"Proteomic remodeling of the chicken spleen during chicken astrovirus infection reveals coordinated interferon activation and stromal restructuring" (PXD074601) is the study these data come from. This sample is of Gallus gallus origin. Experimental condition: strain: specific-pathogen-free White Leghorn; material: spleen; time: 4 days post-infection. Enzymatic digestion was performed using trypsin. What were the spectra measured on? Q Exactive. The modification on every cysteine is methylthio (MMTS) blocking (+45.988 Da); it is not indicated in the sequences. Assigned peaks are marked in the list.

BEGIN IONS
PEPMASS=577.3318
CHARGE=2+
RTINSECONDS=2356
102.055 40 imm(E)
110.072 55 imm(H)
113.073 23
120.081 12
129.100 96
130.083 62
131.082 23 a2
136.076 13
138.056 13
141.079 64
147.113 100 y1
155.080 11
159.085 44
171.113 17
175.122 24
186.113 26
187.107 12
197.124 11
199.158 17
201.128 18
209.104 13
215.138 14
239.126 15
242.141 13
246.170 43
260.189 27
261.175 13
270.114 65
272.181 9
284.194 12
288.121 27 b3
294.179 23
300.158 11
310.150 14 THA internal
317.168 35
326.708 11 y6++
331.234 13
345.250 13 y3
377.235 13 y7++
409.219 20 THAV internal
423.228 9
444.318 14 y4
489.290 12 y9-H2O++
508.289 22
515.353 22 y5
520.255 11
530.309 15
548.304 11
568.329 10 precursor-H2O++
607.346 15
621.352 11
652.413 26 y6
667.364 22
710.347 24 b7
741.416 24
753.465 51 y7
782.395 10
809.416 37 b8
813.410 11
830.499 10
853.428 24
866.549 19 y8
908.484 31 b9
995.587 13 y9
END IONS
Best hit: GTEITHAVVVK
Posterior probability: 0.99
Other candidates: n/a
Modified residues: none
Molecular formula: C51H88N14O16
Calculated monoisotopic mass: 1152.6503 Da
Share of listed intensity explained: 37%
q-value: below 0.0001
Source protein: Eukaryotic translation initiation factor 3 subunit C N-terminal domain-containing protein (A0A8V0X7S3)
Position in protein: 181-191
Taxon: Gallus gallus
Measured neutral mass: 1152.649 Da
Order taken from the database: G1-T2